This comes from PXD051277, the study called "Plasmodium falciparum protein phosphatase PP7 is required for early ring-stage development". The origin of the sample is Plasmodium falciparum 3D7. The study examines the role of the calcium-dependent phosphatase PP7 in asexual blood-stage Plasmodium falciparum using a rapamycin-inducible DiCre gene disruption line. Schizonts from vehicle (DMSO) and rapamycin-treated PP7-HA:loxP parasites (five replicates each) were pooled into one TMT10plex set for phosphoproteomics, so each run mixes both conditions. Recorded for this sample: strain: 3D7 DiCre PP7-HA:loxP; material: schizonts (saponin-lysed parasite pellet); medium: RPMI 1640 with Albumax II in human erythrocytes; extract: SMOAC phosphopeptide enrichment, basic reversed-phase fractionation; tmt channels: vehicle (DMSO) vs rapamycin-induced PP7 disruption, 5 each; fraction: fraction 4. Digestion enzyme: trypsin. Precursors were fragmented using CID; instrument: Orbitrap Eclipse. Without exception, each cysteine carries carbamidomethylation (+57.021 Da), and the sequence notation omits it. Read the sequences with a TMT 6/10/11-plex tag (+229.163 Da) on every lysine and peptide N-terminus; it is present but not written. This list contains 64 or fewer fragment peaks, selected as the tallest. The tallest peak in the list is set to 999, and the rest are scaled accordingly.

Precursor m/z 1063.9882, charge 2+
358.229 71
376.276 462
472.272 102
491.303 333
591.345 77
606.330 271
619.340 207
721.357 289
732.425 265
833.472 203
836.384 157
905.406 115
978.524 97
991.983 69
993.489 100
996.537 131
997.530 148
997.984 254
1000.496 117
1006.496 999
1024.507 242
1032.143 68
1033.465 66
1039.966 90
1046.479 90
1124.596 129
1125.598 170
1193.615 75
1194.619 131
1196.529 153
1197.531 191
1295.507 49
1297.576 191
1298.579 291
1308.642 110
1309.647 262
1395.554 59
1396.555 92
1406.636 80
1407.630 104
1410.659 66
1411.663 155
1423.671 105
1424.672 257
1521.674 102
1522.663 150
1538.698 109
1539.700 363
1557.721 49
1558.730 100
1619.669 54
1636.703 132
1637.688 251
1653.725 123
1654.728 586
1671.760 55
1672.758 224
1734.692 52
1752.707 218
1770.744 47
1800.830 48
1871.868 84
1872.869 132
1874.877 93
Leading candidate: QNFLTYQS[Phospho]DDDDK
Estimated confidence: 0.99
Mods: phosphorylation on S8 | Chemical formula: C83[13C]8H138N19[15N]2O35P | Calculated mass: 2125.9611 Da | Precursor mass error: +0.4 ppm | Share of listed intensity explained: 50% | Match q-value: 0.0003 | Organism: Plasmodium falciparum | Stretches of unproven order: none
Fragment ions: 376.276 [y1]; 491.303 [y2]; 606.330 [y3]; 721.357 [y4]; 836.384 [y5]; 1395.554 [y9]; 358.229 [b1]; 472.272 [b2]; 619.340 [b3]; 732.425 [b4]; 833.472 [b5]; 996.537 [b6]; 1124.596 [b7]; 905.406 [y6-H3PO4]; 1033.465 [y7-H3PO4]; 1196.529 [y8-H3PO4]; 1297.576 [y9-H3PO4]; 1410.659 [y10-H3PO4]; 1557.721 [y11-H3PO4]; 1637.688 [y11-H2O]; 1671.760 [y12-H3PO4]; 1752.707 [y12-NH3]; 978.524 [b6-H2O]; 1193.615 [b8-H3PO4]; 1308.642 [b9-H3PO4]; 1423.671 [b10-H3PO4]; 1538.698 [b11-H3PO4]; 1653.725 [b12-H3PO4]; 591.345 [a3]; 1125.598 [b7 M+1]; 1197.531 [y8-H3PO4 M+1]; 1298.579 [y9-H3PO4 M+1]; 1396.555 [y9 M+1]